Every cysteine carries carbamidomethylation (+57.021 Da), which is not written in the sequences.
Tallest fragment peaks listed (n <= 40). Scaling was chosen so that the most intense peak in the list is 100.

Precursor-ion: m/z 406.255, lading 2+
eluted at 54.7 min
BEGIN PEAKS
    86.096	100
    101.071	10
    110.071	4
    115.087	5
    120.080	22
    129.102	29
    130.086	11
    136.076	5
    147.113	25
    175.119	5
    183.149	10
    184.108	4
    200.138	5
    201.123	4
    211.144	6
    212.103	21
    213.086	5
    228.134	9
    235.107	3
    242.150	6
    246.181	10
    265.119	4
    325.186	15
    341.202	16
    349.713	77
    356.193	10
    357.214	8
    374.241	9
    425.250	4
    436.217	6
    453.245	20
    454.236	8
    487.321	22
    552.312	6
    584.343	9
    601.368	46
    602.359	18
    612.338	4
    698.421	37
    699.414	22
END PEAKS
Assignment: LPNLQVK - 99%
Mods: none
Explained intensity: 81%
Backbone bonds with an ion: 6 of 6
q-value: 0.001
Protein match: Glutamate and aspartate transporter subunit periplasmic-binding component of ABC superfamily (gltI, Q1LRE1)
Residues: 80-86
Organism: Cupriavidus metallidurans
Neutral mass: 810.495 Da
Order not fixed by the main ion series: none
Annotated peaks:
147.113 y1
246.181 y2
374.241 y3
487.321 y4
601.368 y5
698.421 y6
349.713 y6^2
211.144 b2
325.186 b3
129.102 y1-18
130.086 y1-17
357.214 y3-17
584.343 y5-17
341.202 y6-17^2
183.149 a2
184.108 int PN-28
200.138 int NL-28
212.103 int PN
228.134 int NL
242.150 int LQ
356.193 int NLQ
453.245 int PNLQ
552.312 int PNLQV
86.096 imm L/I
101.071 imm Q

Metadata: Sample source (organism): Cupriavidus metallidurans CH34. Conditions of this sample: medium: Tris-buffered mineral salt medium with sodium gluconate. Digestion enzyme: trypsin. Tandem mass spectra were obtained on Orbitrap Exploris 480 by means of HCD fragmentation.